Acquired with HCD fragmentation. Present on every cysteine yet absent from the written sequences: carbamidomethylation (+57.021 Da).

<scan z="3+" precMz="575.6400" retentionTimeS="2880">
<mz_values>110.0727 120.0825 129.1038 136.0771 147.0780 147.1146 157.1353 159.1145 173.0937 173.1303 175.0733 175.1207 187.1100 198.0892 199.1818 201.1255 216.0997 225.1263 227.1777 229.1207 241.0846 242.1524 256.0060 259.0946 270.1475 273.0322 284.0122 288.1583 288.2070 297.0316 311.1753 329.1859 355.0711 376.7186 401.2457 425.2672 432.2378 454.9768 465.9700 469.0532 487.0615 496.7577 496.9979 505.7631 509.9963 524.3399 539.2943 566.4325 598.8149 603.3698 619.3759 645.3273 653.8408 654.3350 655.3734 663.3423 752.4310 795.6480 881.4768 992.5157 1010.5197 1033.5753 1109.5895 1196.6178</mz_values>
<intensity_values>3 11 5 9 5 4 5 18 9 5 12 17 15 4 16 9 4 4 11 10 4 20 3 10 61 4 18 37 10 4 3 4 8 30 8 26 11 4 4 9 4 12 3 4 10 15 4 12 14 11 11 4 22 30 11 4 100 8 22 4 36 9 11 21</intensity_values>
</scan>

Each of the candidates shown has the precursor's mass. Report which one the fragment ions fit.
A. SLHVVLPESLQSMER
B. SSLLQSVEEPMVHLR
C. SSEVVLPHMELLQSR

Final answer: B, SSLLQSVEEPMVHLR. The number of matched b and y ions is 2 for A, 16 for B and 2 for C.

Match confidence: very high
Labelled peaks:
- 752.4310: y6
- 270.1475: b3-H2O
- 288.1583: b3
- 1010.5197: y8
- 376.7186: y6++
- 654.3350: y11-NH3++
- 425.2672: y3
- 653.8408: y11-H2O++
- 881.4768: y7
- 1196.6178: y10
- 242.1524: int. LQ
- 159.1145: int. SV-CO
- 175.1207: y1
- 199.1818: int. LL-CO
- 524.3399: y4
- 187.1100: int. SV
- 598.8149: y10++
- 496.7577: y8-H2O++
- 175.0733: b2
- 1109.5895: y9
- 655.3734: y5
- 227.1777: int. LL
- 432.2378: y7-H2O++
- 288.2070: y2
- 259.0946: int. EE
- 229.1207: int. VE
- 201.1255: int. SL
- 401.2457: b4
- 147.0780: a2
- 173.1303: int. SL-CO
- 992.5157: y8-H2O
- 329.1859: int. LQS
- 216.0997: int. QS
- 505.7631: y8++
- 241.0846: int. EE-H2O
- 198.0892: int. QS-H2O
- 311.1753: int. LQS-H2O
- 110.0727: immonium H